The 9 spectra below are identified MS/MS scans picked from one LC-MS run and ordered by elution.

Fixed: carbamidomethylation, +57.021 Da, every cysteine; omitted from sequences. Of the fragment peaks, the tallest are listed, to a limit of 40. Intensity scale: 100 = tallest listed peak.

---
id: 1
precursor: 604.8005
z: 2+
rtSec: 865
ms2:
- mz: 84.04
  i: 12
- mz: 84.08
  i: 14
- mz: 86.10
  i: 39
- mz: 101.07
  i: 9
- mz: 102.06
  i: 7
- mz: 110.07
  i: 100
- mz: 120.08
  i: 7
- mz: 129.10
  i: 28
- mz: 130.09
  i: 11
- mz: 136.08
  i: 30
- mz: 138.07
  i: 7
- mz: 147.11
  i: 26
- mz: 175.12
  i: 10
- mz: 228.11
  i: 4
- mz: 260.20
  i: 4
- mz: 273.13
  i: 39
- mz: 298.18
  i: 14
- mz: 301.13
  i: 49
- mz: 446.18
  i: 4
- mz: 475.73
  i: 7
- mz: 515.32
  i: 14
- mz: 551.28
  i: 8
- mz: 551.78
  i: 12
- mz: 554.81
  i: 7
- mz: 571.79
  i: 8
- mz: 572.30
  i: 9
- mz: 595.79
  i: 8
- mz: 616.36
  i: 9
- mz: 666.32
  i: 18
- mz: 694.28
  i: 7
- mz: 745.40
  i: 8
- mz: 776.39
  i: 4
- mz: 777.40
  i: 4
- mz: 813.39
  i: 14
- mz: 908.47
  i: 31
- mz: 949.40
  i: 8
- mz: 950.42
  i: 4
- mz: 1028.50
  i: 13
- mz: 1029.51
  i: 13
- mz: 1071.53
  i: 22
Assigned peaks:
* 147.11 = y(1)
* 260.20 = y(2)
* 515.32 = y(5)
* 616.36 = y(6)
* 745.40 = y(7)
* 908.47 = y(8)
* 1071.53 = y(9)
* 301.13 = b(2)
* 694.28 = b(5)
* 949.40 = b(8)
* 129.10 = y(1)-H2O
* 130.09 = y(1)-NH3
* 446.18 = b(3)-H2O
* 273.13 = a(2)
* 595.79 = precursor-H2O^2
* 84.04 = imm E-H2O
* 84.08 = imm K-NH3
* 86.10 = imm L/I
* 102.06 = imm E
* 110.07 = imm H
* 136.08 = imm Y
Interpretation: HYYETPTGIK
Match probability: 0.99

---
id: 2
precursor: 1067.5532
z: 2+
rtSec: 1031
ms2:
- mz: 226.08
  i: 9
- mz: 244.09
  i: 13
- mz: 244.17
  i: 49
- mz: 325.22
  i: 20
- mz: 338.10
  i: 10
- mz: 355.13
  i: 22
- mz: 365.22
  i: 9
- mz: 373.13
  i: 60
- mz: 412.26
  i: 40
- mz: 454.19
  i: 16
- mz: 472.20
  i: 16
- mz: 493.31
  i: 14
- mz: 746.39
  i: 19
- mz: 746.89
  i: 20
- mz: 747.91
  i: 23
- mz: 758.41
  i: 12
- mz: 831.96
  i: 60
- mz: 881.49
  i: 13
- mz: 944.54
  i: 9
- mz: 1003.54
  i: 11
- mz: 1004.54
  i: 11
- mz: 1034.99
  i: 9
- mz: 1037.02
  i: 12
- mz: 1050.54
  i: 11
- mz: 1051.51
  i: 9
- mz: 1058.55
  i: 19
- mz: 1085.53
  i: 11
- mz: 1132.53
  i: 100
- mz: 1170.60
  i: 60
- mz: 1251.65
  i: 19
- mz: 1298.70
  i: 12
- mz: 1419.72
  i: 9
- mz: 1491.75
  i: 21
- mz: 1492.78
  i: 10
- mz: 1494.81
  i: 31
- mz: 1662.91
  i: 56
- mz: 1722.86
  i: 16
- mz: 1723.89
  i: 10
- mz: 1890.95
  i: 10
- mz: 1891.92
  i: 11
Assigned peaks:
* 244.17 = y(2)
* 412.26 = y(4)
* 758.41 = y(8)
* 1170.60 = y(12)
* 1298.70 = y(13)
* 1494.81 = y(15)
* 747.91 = y(15)^2
* 1662.91 = y(17)
* 831.96 = y(17)^2
* 881.49 = y(18)^2
* 244.09 = b(2)
* 373.13 = b(3)
* 472.20 = b(4)
* 1722.86 = b(17)
* 1890.95 = b(19)
* 226.08 = b(2)-H2O
* 355.13 = b(3)-H2O
* 454.19 = b(4)-H2O
* 1058.55 = precursor-H2O^2
* 325.22 = internal-PVK
* 365.22 = internal-VPAP
* 493.31 = internal-PAPVK
Interpretation: ENEVPAPVKPVTDSTSAPAPK
Match probability: 0.90

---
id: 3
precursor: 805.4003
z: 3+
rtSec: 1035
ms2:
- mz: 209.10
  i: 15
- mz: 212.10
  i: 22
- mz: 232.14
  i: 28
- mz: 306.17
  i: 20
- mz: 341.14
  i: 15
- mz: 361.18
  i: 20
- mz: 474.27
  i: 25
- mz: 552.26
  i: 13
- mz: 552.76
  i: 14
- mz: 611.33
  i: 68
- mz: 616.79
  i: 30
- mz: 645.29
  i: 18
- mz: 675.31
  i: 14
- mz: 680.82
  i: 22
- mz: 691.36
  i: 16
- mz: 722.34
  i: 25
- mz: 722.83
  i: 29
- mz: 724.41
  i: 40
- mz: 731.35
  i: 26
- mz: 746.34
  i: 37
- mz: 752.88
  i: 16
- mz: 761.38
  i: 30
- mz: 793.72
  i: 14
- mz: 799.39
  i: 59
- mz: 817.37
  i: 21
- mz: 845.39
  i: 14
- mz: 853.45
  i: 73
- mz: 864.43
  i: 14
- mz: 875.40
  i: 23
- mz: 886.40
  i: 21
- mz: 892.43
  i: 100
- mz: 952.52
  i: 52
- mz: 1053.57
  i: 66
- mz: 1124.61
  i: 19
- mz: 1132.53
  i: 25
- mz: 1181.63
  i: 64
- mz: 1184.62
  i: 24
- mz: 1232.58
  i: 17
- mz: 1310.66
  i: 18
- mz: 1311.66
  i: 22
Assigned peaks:
* 232.14 = y(2)
* 361.18 = y(3)
* 474.27 = y(4)
* 611.33 = y(5)
* 306.17 = y(5)^2
* 724.41 = y(6)
* 853.45 = y(7)
* 952.52 = y(8)
* 1053.57 = y(9)
* 1124.61 = y(10)
* 1181.63 = y(11)
* 1310.66 = y(12)
* 761.38 = y(14)^2
* 691.36 = b(6)
* 892.43 = b(8)
* 552.26 = b(10)^2
* 1232.58 = b(11)
* 616.79 = b(11)^2
* 645.29 = b(12)^2
* 680.82 = b(13)^2
* 731.35 = b(14)^2
* 845.39 = b(16)^2
* 752.88 = y(14)-NH3^2
* 875.40 = b(8)-NH3
* 722.34 = b(14)-H2O^2
* 722.83 = b(14)-NH3^2
* 864.43 = a(8)
* 799.39 = precursor-NH3^3
* 212.10 = internal-NP
* 341.14 = internal-PNE
* 552.76 = b(10)^2 M+1
* 1311.66 = y(12) M+1
Interpretation: RKGEGYSNPNEGATVEIHLEGR picked at isotope +1
Match probability: 0.90

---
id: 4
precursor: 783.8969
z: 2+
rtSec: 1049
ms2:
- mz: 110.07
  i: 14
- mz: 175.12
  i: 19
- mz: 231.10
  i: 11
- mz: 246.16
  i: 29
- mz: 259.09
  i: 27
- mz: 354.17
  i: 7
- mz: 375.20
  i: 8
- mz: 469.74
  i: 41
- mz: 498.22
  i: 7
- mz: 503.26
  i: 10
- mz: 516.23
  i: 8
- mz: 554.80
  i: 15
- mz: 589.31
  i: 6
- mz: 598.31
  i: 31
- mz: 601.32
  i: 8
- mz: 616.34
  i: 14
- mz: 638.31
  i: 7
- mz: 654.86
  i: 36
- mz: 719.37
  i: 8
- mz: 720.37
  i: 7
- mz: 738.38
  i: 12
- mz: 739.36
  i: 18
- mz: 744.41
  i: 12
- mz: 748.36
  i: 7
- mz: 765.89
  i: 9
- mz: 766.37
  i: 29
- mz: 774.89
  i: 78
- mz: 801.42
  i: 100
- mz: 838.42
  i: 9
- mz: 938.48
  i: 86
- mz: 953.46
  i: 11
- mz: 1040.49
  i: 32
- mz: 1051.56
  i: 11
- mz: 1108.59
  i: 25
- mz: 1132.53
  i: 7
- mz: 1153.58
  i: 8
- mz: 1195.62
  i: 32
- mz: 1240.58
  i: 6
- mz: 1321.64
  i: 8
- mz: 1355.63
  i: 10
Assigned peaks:
* 175.12 = y(1)
* 246.16 = y(2)
* 375.20 = y(3)
* 503.26 = y(4)
* 616.34 = y(5)
* 744.41 = y(6)
* 801.42 = y(7)
* 938.48 = y(8)
* 469.74 = y(8)^2
* 1051.56 = y(9)
* 1108.59 = y(10)
* 554.80 = y(10)^2
* 1195.62 = y(11)
* 598.31 = y(11)^2
* 654.86 = y(12)^2
* 719.37 = y(13)^2
* 259.09 = b(2)
* 516.23 = b(5)
* 766.37 = b(7)
* 1321.64 = b(12)
* 589.31 = y(11)-H2O^2
* 354.17 = b(3)-H2O
* 498.22 = b(5)-H2O
* 748.36 = b(7)-H2O
* 231.10 = a(2)
* 738.38 = a(7)
* 774.89 = precursor-H2O^2
* 110.07 = imm H
Interpretation: EELSGLHGQLQEAR
Match probability: 0.99

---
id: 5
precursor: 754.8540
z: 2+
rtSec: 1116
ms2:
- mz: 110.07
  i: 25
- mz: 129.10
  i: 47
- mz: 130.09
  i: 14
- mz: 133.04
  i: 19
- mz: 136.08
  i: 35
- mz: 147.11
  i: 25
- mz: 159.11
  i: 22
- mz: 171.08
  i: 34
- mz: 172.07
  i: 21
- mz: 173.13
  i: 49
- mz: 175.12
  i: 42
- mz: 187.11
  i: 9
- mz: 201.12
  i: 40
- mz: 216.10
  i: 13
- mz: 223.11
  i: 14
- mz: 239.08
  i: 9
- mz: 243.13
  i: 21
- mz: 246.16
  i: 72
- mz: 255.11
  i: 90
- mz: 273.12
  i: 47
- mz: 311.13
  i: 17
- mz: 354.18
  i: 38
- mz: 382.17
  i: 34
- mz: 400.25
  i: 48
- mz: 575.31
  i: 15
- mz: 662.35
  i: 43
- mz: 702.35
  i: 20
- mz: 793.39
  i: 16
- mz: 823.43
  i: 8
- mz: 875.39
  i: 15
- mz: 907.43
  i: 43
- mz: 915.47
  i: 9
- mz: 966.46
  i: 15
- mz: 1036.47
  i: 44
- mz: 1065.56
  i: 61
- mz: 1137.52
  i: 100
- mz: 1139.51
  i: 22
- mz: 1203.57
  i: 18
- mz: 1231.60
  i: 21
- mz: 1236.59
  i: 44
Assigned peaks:
* 175.12 = y(1)
* 246.16 = y(2)
* 575.31 = y(5)
* 662.35 = y(6)
* 793.39 = y(7)
* 907.43 = y(8)
* 1036.47 = y(9)
* 1137.52 = y(10)
* 1236.59 = y(11)
* 172.07 = b(2)
* 273.12 = b(3)
* 255.11 = b(3)-H2O
* 354.18 = b(4)-H2O
* 173.13 = internal-TV-CO
* 201.12 = internal-TV
Interpretation: NGTVTENMSLTDAR
Match probability: 0.99

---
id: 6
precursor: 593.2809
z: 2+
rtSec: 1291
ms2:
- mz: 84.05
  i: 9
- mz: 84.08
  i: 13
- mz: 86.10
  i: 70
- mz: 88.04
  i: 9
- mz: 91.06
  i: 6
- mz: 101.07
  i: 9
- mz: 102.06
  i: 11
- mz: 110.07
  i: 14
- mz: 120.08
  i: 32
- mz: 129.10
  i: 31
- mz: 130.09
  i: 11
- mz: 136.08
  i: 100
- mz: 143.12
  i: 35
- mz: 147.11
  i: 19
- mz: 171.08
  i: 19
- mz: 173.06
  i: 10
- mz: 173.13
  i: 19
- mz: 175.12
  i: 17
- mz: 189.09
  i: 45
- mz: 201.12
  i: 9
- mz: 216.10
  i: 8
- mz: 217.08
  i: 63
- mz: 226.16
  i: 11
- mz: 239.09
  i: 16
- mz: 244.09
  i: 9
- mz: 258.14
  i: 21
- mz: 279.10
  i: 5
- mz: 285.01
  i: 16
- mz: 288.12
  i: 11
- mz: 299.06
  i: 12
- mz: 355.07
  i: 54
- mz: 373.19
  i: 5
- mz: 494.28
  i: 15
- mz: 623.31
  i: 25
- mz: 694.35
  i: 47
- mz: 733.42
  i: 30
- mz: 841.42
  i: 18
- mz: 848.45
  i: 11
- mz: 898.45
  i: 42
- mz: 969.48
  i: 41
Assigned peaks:
* 175.12 = y(1)
* 494.28 = y(4)
* 623.31 = y(5)
* 694.35 = y(6)
* 841.42 = y(7)
* 898.45 = y(8)
* 969.48 = y(9)
* 217.08 = b(2)
* 288.12 = b(3)
* 189.09 = a(2)
* 84.05 = imm E-H2O
* 102.06 = imm E
* 120.08 = imm F
* 136.08 = imm Y
Interpretation: SEAGFAEYVGR
Match probability: 0.99

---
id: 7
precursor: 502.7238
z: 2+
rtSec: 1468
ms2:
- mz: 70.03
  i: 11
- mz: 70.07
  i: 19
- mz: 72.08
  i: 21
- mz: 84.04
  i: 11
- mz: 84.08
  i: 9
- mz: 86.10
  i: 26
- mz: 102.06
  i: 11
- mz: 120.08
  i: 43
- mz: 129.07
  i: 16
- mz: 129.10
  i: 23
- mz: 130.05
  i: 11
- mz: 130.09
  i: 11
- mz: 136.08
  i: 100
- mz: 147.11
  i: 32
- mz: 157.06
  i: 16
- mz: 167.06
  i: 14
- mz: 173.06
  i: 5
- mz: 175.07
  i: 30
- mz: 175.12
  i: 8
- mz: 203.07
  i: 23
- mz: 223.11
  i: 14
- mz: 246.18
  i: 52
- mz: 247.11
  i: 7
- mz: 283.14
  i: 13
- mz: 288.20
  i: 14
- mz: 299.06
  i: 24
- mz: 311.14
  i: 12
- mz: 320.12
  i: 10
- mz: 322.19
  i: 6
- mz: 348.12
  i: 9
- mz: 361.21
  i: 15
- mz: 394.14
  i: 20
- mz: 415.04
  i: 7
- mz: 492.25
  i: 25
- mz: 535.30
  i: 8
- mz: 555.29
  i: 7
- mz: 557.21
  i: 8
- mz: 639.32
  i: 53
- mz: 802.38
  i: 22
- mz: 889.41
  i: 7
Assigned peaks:
* 147.11 = y(1)
* 246.18 = y(2)
* 361.21 = y(3)
* 492.25 = y(4)
* 639.32 = y(5)
* 802.38 = y(6)
* 889.41 = y(7)
* 203.07 = b(2)
* 129.10 = y(1)-H2O
* 130.09 = y(1)-NH3
* 348.12 = b(3)-H2O
* 175.07 = a(2)
* 283.14 = internal-YF-CO
* 311.14 = internal-YF
* 394.14 = internal-FMD
* 557.21 = internal-YFMD
* 72.08 = imm V
* 84.08 = imm K-NH3
* 120.08 = imm F
* 136.08 = imm Y
Interpretation: N(deam)SYFMDVK
Match probability: 0.99

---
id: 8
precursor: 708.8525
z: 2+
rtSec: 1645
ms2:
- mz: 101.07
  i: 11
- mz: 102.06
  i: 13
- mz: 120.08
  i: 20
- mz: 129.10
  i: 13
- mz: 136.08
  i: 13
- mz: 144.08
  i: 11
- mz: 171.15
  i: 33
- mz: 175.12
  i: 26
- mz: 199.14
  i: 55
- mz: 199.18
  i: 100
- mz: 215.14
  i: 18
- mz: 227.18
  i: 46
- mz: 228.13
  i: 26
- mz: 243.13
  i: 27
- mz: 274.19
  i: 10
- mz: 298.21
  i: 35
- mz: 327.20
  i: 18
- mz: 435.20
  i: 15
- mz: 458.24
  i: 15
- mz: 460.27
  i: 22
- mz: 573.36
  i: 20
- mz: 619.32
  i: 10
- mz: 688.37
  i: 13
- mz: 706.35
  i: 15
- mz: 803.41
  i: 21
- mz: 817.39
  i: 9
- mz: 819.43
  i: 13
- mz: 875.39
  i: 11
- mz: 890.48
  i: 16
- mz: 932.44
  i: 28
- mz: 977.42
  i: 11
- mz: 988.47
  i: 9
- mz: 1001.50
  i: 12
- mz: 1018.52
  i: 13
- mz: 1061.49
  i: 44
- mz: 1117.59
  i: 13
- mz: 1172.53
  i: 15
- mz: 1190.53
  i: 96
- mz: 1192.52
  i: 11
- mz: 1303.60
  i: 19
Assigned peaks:
* 175.12 = y(1)
* 274.19 = y(2)
* 460.27 = y(3)
* 573.36 = y(4)
* 688.37 = y(5)
* 803.41 = y(6)
* 932.44 = y(7)
* 1061.49 = y(8)
* 1190.53 = y(9)
* 1303.60 = y(10)
* 227.18 = b(2)
* 1172.53 = y(9)-H2O
* 199.18 = a(2)
* 215.14 = internal-LE-CO
* 243.13 = internal-LE
* 102.06 = imm E
Interpretation: ILEEEDDLWVR
Match probability: 0.99

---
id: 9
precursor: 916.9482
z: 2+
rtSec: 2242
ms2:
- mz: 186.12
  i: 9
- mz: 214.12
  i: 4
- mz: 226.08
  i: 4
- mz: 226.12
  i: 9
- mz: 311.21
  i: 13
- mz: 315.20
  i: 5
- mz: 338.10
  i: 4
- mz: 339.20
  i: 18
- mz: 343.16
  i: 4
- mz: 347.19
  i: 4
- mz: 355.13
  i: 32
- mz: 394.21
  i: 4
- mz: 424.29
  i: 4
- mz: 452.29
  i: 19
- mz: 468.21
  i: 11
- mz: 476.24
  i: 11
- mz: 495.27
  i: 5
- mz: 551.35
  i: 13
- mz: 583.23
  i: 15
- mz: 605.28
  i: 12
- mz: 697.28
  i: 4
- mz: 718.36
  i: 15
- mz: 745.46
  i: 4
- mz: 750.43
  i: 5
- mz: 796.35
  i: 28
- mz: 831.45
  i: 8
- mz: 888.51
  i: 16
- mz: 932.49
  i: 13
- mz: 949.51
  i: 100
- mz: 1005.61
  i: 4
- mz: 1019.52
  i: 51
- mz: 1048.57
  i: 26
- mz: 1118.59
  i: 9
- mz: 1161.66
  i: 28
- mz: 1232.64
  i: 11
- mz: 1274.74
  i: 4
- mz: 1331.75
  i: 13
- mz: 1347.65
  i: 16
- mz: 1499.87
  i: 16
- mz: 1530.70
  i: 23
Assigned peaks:
* 347.19 = y(3)
* 476.24 = y(4)
* 605.28 = y(5)
* 718.36 = y(6)
* 831.45 = y(7)
* 932.49 = y(8)
* 1019.52 = y(9)
* 1118.59 = y(10)
* 1232.64 = y(11)
* 1347.65 = y(12)
* 226.08 = b(2)-NH3
* 355.13 = b(3)-NH3
* 468.21 = b(4)-NH3
* 583.23 = b(5)-NH3
* 697.28 = b(6)-NH3
* 796.35 = b(7)-NH3
* 186.12 = internal-NV-CO
* 214.12 = internal-NV
* 343.16 = internal-LDN
Interpretation: QNELDNVSTLLEEAEK picked at isotope +1
Match probability: 0.85

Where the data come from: Material from Homo sapiens was analysed. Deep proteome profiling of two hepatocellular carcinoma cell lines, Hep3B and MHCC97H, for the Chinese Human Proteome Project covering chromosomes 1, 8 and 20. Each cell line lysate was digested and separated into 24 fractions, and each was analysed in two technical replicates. MS2 fragmentation method: HCD.